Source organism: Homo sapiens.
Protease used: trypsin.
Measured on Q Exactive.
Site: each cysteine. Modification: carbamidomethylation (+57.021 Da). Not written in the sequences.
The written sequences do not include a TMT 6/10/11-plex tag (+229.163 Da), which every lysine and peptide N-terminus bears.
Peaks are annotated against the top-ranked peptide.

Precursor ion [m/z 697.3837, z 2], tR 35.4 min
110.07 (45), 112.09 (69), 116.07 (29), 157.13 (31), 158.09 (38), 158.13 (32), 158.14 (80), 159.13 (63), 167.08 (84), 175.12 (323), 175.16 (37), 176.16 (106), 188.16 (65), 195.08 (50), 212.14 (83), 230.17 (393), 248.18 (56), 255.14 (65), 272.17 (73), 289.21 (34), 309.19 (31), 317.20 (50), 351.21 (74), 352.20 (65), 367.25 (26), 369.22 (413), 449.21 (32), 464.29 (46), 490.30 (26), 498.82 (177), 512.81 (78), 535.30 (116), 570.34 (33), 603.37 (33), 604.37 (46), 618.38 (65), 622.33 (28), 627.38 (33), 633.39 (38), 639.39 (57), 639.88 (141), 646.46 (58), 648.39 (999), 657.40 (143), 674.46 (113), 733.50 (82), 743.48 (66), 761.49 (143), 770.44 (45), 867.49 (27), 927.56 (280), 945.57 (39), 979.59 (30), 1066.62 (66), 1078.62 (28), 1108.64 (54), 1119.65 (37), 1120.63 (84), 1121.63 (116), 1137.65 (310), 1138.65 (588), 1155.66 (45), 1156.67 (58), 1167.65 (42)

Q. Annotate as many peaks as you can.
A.
175.12,y1
272.17,y2
369.22,y3
317.20,b1
674.46,b2
761.49,b3
158.09,y1-NH3
255.14,y2-NH3
351.21,y3-H2O
352.20,y3-NH3
535.30,y5-H3PO4
622.33,y6-H3PO4
979.59,y7-H3PO4
490.30,y7-H3PO4^2
743.48,b3-H2O
927.56,b5-H3PO4
464.29,b5-H3PO4^2
512.81,b6-H3PO4^2
289.21,a1
646.46,a2
733.50,a3
648.39,precursor-H3PO4^2
112.09,imm. R-NH3
230.17,whole tag

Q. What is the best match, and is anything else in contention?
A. SKSPS[+79.9663]PPR, 0.99

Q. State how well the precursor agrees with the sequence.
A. Expected m/z 697.3839; deviation -0.3 ppm.